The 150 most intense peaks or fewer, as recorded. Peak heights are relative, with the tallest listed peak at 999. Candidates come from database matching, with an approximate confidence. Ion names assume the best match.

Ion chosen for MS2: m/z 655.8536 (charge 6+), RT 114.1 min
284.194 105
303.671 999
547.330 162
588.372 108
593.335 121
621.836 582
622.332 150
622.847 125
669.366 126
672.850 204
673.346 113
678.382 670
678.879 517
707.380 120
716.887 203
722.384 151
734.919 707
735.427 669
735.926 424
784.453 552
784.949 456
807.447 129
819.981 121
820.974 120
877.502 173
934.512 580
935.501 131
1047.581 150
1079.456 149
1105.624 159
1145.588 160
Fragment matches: 669.366 y(6), 593.335 y(10)++, 621.836 y(11)++ +G, 678.382 y(12)++ +I, 734.919 y(13)++ +I, 784.453 y(14)++ +V, 819.981 y(15)++ +A, 707.380 b(7), 934.512 b(10) +VGA, 1047.581 b(11) +I, 807.447 y(7)-H2O, 284.194 internal AVI, 622.332 y(11)++ M+1, 678.879 y(12)++ M+1, 735.427 y(13)++ M+1, 735.926 y(13)++ M+2, 784.949 y(14)++ M+1
Sequence: VNVVHSAVGAINESDITLAEASNAVIIGFNVRPTPQAR
How sure: probable, 90%
Other candidates: n/a
Chemical formula: C171H281N51O55
Precursor mass error: +0.5 ppm
Matched intensity: 68%
Taxon: Streptococcus mutans
Observed mass: 3929.078 Da
Order not fixed by the main ion series: V1-A7, V8-A10, N12-N23, F29-R32, P33-R38

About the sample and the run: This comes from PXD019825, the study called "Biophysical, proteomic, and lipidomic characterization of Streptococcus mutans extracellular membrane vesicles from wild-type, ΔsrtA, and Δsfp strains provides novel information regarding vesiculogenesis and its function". Organism(s): Streptococcus mutans serotype C. The sample: material: cytoplasmic membrane; medium: Terleckyj defined medium; genotype: wild type. Digestion of the proteins employed trypsin. What were the spectra measured on? Q Exactive HF.